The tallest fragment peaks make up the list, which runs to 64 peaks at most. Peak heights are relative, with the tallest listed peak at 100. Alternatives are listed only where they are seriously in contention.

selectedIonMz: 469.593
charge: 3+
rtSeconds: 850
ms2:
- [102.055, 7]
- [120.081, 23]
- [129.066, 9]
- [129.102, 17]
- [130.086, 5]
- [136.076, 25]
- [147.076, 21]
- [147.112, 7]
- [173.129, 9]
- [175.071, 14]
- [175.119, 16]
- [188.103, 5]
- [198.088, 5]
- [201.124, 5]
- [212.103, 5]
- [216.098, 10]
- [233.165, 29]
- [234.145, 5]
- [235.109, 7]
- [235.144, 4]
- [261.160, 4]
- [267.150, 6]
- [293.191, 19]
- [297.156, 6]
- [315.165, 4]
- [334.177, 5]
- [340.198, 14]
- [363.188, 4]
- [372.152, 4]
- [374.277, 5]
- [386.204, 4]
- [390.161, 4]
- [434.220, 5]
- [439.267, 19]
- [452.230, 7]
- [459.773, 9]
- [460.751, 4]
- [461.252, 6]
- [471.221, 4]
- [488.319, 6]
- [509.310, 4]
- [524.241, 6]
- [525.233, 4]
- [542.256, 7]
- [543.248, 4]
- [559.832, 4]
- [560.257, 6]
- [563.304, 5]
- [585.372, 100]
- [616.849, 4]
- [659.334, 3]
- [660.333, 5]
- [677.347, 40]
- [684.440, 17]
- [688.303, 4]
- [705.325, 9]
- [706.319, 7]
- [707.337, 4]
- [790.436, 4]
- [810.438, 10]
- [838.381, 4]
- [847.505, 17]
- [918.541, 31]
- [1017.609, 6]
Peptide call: SSNTVAYVPNKVK (confidence 99%)
Modifications: none | Molecular formula: C62H103N17O20 | Theoretical neutral mass: 1405.7565 Da | Intensity explained: 65% | Bonds covered: 10 of 12 | Protein match: Adenosylhomocysteinase (ahcY, F0RE81) | Protein positions: 2-14 | Measured neutral mass: 1405.757 Da
Peak annotations:
| m/z | ion |
|---|---|
| 585.372 | y5 |
| 918.541 | y8 |
| 136.076 | immonium Y |
| 147.076 | a2 |
| 293.191 | y5²⁺ |
| 439.267 | int(VPNK) |
| 847.505 | y7 |
| 684.440 | y6 |
| 129.102 | y1-H2O |
| 340.198 | int(PNK) |
| 175.071 | b2 |
| 216.098 | int(NT) |
| 173.129 | int(TV-CO) |
| 705.325 | b7-H2O |
| 459.773 | y8²⁺ |
| 235.109 | int(AY) |
| 147.112 | y1 |
| 542.256 | b6-H2O |
| 1017.609 | y9 |
| 297.156 | int(NTV-H2O) |
| 488.319 | y4 |
| 198.088 | int(NT-H2O) |
| 188.103 | int(NT-CO) |
| 130.086 | y1-NH3 |
| 201.124 | int(TV) |
| 212.103 | int(PN) |
| 334.177 | int(VAY) |
| 374.277 | y3 |
| 509.310 | y9²⁺ |
| 390.161 | b4 |
| 386.204 | int(NTVA) |
| 372.152 | b4-H2O |
| 315.165 | int(NTV) |
| 559.832 | y10²⁺ |
| 616.849 | y11²⁺ |
| 471.221 | b5-H2O |
Likely co-fragmented peptide: FINTVESK [z=2] - y2 234.145, b2 261.160, y3 363.188, y5 563.304, y6 677.347, y7 790.436

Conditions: Species listed for the study: Cellulophaga lytica and Pseudosulfitobacter pseudonitzschiae. Sample conditions: material: cells from agar colonies; medium: RMAR agar (1.2% agar). The sample was digested using trypsin. The instrument in this experiment was Orbitrap Exploris 480; ions were fragmented by HCD.